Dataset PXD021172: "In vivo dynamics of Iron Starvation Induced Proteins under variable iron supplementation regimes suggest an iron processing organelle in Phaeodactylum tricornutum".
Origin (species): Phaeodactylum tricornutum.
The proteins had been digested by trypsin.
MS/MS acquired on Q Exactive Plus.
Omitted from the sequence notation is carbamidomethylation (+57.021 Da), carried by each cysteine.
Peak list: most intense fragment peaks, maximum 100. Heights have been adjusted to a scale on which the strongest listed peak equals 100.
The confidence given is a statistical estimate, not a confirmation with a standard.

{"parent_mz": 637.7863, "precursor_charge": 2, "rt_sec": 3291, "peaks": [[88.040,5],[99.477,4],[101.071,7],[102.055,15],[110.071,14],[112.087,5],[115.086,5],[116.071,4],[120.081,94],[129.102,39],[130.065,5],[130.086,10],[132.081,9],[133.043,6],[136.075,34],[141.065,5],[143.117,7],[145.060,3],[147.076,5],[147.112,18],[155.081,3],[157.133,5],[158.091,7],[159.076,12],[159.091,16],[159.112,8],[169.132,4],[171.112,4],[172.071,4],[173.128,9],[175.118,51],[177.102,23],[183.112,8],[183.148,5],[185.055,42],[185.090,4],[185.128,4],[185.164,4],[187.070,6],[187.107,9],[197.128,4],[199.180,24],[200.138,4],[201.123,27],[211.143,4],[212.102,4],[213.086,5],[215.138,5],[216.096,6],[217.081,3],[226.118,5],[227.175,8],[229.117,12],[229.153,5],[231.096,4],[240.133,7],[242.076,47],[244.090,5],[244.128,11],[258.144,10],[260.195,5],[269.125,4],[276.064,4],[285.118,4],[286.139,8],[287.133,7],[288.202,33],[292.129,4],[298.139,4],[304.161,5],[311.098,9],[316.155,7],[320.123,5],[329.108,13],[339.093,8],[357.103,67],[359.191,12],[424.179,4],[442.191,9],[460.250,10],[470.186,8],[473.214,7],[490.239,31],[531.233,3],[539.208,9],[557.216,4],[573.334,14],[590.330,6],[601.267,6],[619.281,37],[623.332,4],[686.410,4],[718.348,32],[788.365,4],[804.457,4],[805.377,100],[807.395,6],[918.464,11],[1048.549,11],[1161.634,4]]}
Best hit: SN(-17.03)GDISVEWER
Confidence: 75%
Other contenders: n/a
Neutral mass: 1273.558 Da
Peaks accounted for: y1 at 175.118, y2 at 304.161, y3 at 490.239, y4 at 619.281, y5 at 718.348, y6 at 805.377, y7 at 918.464, b2 at 185.055, b3 at 242.076, b4 at 357.103, b5 at 470.186, b6 at 557.216, y1-NH3 at 158.091, y2-NH3 at 287.133, y3-NH3 at 473.214, y4-H2O at 601.267, b4-H2O at 339.093, b6-H2O at 539.208, a4 at 329.108, a5 at 442.191, SV-CO internal at 159.112, IS-CO internal at 173.128, IS-H2O internal at 183.112, SV internal at 187.107, IS internal at 201.123, DI internal at 229.117, GDI internal at 286.139, imm. D at 88.040, imm. E at 102.055, imm. R-NH3 at 112.087, imm. W at 159.091